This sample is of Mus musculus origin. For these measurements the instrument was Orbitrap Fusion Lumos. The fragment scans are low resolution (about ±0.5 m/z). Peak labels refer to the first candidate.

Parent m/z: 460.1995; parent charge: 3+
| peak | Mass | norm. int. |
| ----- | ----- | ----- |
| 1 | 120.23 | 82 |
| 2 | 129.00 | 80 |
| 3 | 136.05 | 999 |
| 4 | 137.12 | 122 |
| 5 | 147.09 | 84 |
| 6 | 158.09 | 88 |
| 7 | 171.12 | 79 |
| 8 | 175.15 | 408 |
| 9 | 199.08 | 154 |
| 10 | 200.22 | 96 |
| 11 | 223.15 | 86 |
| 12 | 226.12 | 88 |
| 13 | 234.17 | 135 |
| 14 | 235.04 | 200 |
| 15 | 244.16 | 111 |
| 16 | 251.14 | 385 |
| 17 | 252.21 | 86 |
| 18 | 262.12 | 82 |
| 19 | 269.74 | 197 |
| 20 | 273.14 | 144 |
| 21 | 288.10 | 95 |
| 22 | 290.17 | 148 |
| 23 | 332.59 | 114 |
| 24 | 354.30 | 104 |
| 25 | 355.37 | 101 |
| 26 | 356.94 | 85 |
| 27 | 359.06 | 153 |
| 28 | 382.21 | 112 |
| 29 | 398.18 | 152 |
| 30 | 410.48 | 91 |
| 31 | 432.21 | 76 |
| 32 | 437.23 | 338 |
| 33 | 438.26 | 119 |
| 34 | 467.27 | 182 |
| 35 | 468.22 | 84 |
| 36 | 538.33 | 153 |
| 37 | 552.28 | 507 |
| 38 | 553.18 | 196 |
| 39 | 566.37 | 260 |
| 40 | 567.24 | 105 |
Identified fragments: y(1)+ = 175.15, y(2)+ = 290.17, y(3)+ = 437.23, y(4)+ = 552.28, b(2)+ = 251.14, b(3)+ = 398.18, b(5)++ = 332.59, y(1)-NH3+ = 158.09, y(2)-NH3+ = 273.14, b(4)-H3PO4+ = 467.27, b(5)-H3PO4+ = 566.37, a(2)+ = 223.15, b(4)-H3PO4++ or b(2)-NH3+ = 234.17, immonium F = 120.23, immonium Y = 136.05, y(3)+ M+1 = 438.26, y(4)+ M+1 = 553.18, b(5)-H3PO4+ M+1 = 567.24
ID: LHFS[+79.9663]VYDFDR, probability 0.65; alternatively LHFSVY[+79.9663]DFDR, probability 0.35
The peaks do not settle the modification site.
Neutral mass: 1377.577 Da